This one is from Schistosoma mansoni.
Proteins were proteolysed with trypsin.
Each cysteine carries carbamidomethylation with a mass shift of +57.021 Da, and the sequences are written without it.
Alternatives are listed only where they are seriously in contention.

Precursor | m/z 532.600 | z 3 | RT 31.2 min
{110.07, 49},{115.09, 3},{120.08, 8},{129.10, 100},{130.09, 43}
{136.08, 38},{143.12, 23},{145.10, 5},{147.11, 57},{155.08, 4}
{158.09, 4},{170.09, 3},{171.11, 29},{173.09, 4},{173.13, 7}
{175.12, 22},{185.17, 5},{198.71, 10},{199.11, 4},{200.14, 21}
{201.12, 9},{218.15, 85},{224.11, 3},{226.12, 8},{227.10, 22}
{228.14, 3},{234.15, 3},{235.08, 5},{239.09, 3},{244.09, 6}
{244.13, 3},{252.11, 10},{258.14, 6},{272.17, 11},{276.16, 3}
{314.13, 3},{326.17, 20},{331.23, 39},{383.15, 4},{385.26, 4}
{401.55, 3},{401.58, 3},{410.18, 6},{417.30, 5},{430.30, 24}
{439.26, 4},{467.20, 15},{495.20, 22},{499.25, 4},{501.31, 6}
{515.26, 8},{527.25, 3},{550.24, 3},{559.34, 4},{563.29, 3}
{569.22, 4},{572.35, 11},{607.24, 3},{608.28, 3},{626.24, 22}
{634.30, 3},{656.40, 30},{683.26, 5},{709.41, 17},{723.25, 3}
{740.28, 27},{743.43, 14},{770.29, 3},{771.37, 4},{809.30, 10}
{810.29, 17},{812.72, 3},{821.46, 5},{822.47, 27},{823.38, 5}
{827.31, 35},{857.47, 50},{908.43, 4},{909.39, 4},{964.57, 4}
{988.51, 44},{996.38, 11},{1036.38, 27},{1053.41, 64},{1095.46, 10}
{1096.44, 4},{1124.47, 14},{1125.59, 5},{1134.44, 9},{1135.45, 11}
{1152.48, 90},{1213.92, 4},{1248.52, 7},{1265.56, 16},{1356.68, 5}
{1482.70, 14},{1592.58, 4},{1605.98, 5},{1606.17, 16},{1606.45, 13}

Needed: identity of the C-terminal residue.
K, that is, lysine.

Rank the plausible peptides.
LGGENHMNSPEVIAK, high, 99%

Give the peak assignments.
- 110.07: H immonium
- 129.10: y1-H2O
- 130.09: y1-NH3
- 143.12: a2
- 147.11: y1
- 171.11: b2
- 200.14: a3
- 201.12: y2-NH3
- 218.15: y2
- 228.14: b3
- 244.09: internal GGE
- 314.13: internal SPE
- 326.17: internal PEV
- 331.23: y3
- 383.15: internal NHM
- 430.30: y4
- 439.26: internal PEVI
- 559.34: y5
- 563.29: y10++
- 608.28: b6
- 656.40: y6
- 743.43: y7
- 857.47: y8
- 988.51: y9
- 1248.52: b12-NH3
- 1265.56: b12
- 1482.70: y14

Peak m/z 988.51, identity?
Peak m/z 988.51 -> y9: the last 9 residues (MNSPEVIAK), charge 1+.